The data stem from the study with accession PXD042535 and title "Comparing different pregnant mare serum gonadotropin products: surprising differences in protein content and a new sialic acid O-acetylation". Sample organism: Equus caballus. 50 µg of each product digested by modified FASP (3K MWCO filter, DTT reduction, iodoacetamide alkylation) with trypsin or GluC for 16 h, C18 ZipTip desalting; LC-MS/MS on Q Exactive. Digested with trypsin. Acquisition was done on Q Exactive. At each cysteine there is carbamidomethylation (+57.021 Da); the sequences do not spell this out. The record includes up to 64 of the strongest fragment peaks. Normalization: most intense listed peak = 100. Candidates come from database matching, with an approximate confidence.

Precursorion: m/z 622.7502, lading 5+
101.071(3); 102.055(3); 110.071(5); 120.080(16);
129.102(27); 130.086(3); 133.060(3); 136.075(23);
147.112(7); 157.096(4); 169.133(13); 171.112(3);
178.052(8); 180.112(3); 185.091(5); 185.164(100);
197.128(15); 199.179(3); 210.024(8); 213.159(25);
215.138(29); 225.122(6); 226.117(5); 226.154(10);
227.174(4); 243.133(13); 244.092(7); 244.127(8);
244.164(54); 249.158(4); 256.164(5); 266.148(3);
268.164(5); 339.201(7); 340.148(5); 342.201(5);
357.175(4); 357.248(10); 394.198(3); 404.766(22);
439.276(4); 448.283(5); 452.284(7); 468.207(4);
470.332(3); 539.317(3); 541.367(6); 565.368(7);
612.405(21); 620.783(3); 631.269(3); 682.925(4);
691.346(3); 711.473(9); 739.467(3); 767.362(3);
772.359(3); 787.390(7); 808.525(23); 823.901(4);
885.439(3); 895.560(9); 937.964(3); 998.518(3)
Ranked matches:
#1 VIELDQYLDKDHYILIDKSPVAAILPK (0.99)
Chemical formula: C145H233N33O42 | Mass error: +1.1 ppm | Share of listed intensity explained: 84% | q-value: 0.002 | Protein's organism: Equus caballus | Measured neutral mass: 3108.715 Da | Stretches of unproven order: V1-I2, L4-Y13, L15-K18
Peaks accounted for:
ion	m/z
immonium Q	101.07
immonium E	102.06
immonium H	110.07
y1-H2O	129.10
y1-NH3	130.09
immonium Y	136.08
y1	147.11
int(SP-CO)	157.10
int(PV-CO)	169.13
int(VA)	171.11
int(SP)	185.09
a2	185.16
int(PV)	197.13
int(IL-CO)	199.18
b2	213.16
int(IE-CO)	215.14
int(IE-H2O)	225.12
y2-H2O	226.15
int(IL)	227.17
int(IE)	243.13
int(DQ)	244.09
int(DK)	244.13
y2	244.16
int(AAI)	256.16
int(PVA)	268.16
int(PVAA)	339.20
b3	342.20
int(LDQ)	357.18
y3	357.25
y8^2+	404.77
y9-H2O^2+	439.28
y9^2+	448.28
int(PVAAI)	452.28
y4	470.33
y5	541.37
int(PVAAIL)	565.37
y6	612.41
y13^2+	682.93
y7	711.47
y14^2+	739.47
y8	808.53
y9	895.56